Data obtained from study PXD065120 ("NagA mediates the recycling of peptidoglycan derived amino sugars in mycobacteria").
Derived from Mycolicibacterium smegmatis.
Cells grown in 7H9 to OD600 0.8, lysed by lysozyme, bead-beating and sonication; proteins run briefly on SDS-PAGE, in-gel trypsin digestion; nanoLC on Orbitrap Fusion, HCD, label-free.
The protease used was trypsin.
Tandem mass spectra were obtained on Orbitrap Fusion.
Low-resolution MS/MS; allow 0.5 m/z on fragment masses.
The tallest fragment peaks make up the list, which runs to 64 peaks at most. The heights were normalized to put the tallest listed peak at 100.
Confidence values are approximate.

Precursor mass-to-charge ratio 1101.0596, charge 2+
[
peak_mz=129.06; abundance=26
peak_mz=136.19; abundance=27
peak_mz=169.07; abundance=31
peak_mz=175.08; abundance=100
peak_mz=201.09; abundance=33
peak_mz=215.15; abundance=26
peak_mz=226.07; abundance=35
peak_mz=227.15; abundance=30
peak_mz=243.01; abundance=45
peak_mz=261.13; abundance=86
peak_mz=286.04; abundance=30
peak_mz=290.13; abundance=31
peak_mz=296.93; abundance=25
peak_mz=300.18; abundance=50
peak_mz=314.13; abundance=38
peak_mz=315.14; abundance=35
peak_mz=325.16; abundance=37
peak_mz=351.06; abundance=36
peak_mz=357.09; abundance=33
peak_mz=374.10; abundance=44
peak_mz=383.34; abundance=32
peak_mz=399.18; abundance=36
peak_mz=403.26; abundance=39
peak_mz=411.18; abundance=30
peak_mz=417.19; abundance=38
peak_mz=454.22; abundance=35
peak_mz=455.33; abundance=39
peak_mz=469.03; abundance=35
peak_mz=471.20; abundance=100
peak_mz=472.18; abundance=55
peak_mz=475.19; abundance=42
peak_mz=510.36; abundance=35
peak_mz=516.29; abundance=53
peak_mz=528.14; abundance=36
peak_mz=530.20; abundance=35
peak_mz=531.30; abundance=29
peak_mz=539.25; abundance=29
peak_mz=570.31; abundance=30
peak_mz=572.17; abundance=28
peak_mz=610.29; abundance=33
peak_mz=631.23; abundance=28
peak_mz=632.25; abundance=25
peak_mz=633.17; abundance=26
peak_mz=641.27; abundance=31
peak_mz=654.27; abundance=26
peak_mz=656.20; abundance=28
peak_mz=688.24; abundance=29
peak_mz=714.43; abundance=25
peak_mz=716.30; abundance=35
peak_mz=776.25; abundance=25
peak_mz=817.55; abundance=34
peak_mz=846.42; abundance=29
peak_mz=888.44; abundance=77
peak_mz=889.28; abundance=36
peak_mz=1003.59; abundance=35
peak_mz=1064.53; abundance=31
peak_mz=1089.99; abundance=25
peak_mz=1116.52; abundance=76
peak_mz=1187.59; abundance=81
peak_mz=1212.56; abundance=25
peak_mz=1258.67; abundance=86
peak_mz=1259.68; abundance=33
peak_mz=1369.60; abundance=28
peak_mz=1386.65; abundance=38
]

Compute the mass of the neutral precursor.
The m/z less the proton mass (1.00728), all multiplied by 2, is 2200.105 Da.

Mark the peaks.
175.08 y1 +R, 290.13 y2 +D, 403.26 y3 +L, 516.29 y4 +L, 817.55 y7 +TAE, 888.44 y8 +A, 1003.59 y9 +D, 1116.52 y10 +L, 1187.59 y11 +A, 1258.67 y12 +A, 1386.65 y13 +Q, 417.19 b4, 530.20 b5 +L, 1369.60 y13-NH3, 399.18 b4-H2O, 641.27 b6-H2O, 129.06 a2, 631.23 a6, 688.24 a7, 716.30 b7 or y6, 889.28 y8+i, 1259.68 y12+i

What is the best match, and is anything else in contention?
GVMELEGVQAALDATAELLDR
Chance of being right: 99%
Competing matches: none close

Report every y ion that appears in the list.
y1, y2, y3, y4, y7, y8, y9, y10, y11, y12 and y13.

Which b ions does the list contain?
b4 and b5.

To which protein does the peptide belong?
Isochorismatase hydrolase (MSMEG_4976, A0R239), residues 36 to 56.